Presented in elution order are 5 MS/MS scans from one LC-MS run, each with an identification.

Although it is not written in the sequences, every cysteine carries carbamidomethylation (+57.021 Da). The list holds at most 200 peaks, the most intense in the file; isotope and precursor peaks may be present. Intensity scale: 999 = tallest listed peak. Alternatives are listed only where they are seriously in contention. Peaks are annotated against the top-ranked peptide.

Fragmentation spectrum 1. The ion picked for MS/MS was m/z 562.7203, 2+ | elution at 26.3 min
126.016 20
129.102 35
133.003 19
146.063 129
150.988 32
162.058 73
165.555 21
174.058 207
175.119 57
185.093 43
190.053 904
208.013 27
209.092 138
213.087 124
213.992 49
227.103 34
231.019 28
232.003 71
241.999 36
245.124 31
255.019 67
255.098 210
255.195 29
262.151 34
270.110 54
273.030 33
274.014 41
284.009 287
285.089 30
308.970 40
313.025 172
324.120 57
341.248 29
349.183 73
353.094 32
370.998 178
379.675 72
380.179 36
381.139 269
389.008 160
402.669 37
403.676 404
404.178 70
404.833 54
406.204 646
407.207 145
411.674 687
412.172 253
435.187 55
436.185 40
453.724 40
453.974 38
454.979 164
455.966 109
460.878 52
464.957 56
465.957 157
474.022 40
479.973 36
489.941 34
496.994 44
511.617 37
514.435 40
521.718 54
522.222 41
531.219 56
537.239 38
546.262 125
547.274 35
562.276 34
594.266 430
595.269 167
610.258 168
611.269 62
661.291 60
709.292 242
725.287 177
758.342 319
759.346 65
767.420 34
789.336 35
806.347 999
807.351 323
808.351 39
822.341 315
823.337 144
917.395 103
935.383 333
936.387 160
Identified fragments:
- 162.058: a1
- 175.119: y1
- 185.093: PD-CO internal
- 190.053: b1
- 209.092: EP-H2O internal
- 213.087: PD internal
- 227.103: EP internal
- 245.124: y2-NH3
- 255.098: b2-CH4SO
- 262.151: y2
- 270.110: PDG internal
- 349.183: y3
- 403.676: y8++
- 404.178: y8++ 13C
- 406.204: y4
- 407.207: y4 13C
- 537.239: y5
- 594.266: y6
- 595.269: y6 13C
- 709.292: y7
- 806.347: y8
- 807.351: y8 13C
- 808.351: y8 13C2
- 935.383: y9
- 936.387: y9 13C
Suggested sequence: (ac)-M(ox)EPDGMGSSR, near certain, 99%
Formula: C42H69N13O19S2
Organism: Homo sapiens

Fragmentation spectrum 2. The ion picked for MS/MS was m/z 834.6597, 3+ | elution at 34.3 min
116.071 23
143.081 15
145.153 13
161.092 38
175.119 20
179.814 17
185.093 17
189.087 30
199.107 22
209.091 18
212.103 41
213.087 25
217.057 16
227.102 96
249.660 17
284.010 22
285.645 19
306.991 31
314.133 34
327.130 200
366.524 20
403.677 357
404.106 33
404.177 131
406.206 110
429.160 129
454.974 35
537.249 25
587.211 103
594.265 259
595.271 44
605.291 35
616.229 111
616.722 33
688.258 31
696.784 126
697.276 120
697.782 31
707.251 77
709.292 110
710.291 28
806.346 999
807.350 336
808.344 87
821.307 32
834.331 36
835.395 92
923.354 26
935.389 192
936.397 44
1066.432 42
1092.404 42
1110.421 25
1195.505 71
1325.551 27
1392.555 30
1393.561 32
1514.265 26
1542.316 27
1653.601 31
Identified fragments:
- 161.092: a2
- 175.119: y1
- 185.093: PD-CO internal
- 189.087: b2
- 199.107: TP internal
- 209.091: PE-H2O internal
- 212.103: PN internal
- 213.087: PD internal
- 227.102: PE internal
- 314.133: PES internal
- 327.130: PND internal
- 403.677: y8++
- 404.177: y8++ 13C
- 406.206: y4
- 429.160: PESD internal
- 537.249: y5
- 587.211: PNDME internal
- 594.265: y6
- 595.271: y6 13C
- 688.258: y13-NH3++
- 696.784: y13++
- 707.251: PESDYD internal
- 709.292: y7
- 710.291: y7 13C
- 806.346: y8
- 807.350: y8 13C
- 935.389: y9
- 936.397: y9 13C
- 1066.432: y10
- 1092.404: b10-H2O
- 1110.421: b10
- 1392.555: y13
- 1393.561: y13 13C
Suggested sequence: STPESDYDNTPNDMEPDGMGSSR, very likely, 90%
Formula: C98H148N28O45S2
Organism: Homo sapiens

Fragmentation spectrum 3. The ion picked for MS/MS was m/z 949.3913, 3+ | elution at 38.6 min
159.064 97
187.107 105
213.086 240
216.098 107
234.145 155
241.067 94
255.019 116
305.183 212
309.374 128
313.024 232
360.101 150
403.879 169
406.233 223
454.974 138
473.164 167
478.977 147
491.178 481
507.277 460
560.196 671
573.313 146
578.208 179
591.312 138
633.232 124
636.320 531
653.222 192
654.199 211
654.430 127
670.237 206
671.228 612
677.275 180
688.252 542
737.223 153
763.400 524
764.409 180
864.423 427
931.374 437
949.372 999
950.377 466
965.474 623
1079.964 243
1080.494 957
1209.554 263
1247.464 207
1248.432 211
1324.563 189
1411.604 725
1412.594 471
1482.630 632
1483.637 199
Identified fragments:
- 187.107: SV internal
- 213.086: PD internal
- 216.098: b2
- 234.145: y2
- 305.183: y3
- 360.101: DED internal
- 406.233: y4
- 473.164: QDND internal
- 491.178: PDYD internal
- 507.277: y5
- 560.196: b5
- 578.208: PDYDS internal
- 636.320: y6
- 670.237: b6-H2O
- 671.228: b6-NH3
- 677.275: PDYDSV internal
- 688.252: b6
- 864.423: y8
- 965.474: y9
- 1079.964: y20++
- 1080.494: y10
- 1209.554: y11
- 1247.464: b11-H2O
- 1248.432: b11-NH3
- 1324.563: y12
- 1411.604: y13
- 1482.630: y14
- 1483.637: y14 13C
Suggested sequence: SQDNDQPDYDSVASDEDTDLETTASK, near certain, 99%
Formula: C113H172N30O56
Organism: Homo sapiens

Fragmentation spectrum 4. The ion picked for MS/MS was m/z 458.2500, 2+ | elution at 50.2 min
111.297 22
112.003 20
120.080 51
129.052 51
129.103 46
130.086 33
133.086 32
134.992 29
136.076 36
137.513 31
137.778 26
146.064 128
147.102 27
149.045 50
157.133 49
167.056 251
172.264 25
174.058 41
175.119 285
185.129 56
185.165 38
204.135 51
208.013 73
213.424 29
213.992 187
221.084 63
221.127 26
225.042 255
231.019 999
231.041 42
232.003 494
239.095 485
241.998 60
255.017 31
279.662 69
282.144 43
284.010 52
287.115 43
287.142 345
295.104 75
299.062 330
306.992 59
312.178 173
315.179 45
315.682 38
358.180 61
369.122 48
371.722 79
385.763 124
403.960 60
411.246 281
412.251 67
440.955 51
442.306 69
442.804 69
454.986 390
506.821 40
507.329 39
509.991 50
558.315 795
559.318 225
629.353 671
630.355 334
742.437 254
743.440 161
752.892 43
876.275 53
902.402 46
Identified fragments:
- 120.080: imm F
- 146.064: a1
- 174.058: b1
- 175.119: y1
- 279.662: y4++
- 287.142: b2
- 312.178: y2
- 315.179: y5++
- 315.682: y5++ 13C
- 358.180: b3
- 371.722: y6++
- 411.246: y3
- 412.251: y3 13C
- 558.315: y4
- 559.318: y4 13C
- 629.353: y5
- 630.355: y5 13C
- 742.437: y6
- 743.440: y6 13C
Suggested sequence: (ac)-MLAFVHR, very likely, 90%
Formula: C42H66N12O9S
Organism: Homo sapiens

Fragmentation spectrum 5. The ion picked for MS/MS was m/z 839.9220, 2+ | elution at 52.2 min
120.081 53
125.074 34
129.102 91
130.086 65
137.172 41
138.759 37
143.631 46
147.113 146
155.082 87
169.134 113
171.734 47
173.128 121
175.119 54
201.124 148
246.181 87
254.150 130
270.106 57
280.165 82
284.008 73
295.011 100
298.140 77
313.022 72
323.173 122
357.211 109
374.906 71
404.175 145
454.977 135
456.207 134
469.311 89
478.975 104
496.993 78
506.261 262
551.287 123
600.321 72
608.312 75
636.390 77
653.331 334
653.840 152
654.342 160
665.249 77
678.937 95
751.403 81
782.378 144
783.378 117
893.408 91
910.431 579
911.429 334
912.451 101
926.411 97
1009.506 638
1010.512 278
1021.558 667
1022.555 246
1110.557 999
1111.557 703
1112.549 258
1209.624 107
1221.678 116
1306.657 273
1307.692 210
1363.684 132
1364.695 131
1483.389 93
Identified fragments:
- 120.081: imm F
- 129.102: y1-H2O
- 130.086: y1-NH3
- 147.113: y1
- 155.082: GP internal
- 173.128: a2
- 201.124: b2
- 246.181: y2
- 254.150: GPV internal
- 270.106: DGP internal
- 298.140: b3-H2O
- 357.211: y3-H2O
- 506.261: y4
- 551.287: b6-H2O
- 653.331: y5
- 654.342: PVTVQE internal
- 751.403: b8-H2O
- 782.378: y6
- 783.378: y6 13C
- 893.408: y7-NH3
- 910.431: y7
- 911.429: y7 13C
- 1009.506: y8
- 1010.512: y8 13C
- 1110.557: y9
- 1111.557: y9 13C
- 1209.624: y10
- 1306.657: y11
- 1363.684: y12
- 1364.695: y12 13C
Suggested sequence: LSDGPVTVQEFMEVK, near certain, 99%
Formula: C74H119N17O25S
Organism: Homo sapiens

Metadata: Sample from Homo sapiens. MS/MS fragmentation: HCD.